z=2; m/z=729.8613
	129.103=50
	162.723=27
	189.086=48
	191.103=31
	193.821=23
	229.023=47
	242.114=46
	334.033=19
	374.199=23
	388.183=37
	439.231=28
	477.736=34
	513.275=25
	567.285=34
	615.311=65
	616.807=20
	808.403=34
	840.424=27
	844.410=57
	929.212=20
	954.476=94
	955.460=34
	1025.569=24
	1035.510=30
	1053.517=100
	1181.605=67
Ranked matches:
1. KTGSPGSPGAGGVQSTA (confidence 90%)
PTMs: none | Elemental formula: C59H99N19O24 | Backbone bonds with an ion: 7 of 16 | Protein match: Cytoplasmic dynein 1 light intermediate chain 2 (DYNC1LI2, O43237) | Position in protein: 440-456 | Organism: Homo sapiens | Observed mass: 1457.708 Da
Peak assignments: 1053.52 b13; 954.48 b12; 1181.61 b14; 615.31 b7; 844.41 y10; 189.09 internal-ST; 242.11 internal-GSP; 388.18 y4-H2O; 477.74 b12 2+; 191.10 y2; 1035.51 b13-H2O; 439.23 internal-PGAGGV; 840.42 b10; 374.20 b4

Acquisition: organism=Homo sapiens. The sample: material: frontal cortex; clinical group: Alzheimer's disease. Proteolytic enzyme: Lys-N. Run on Orbitrap Eclipse, fragmented with HCD.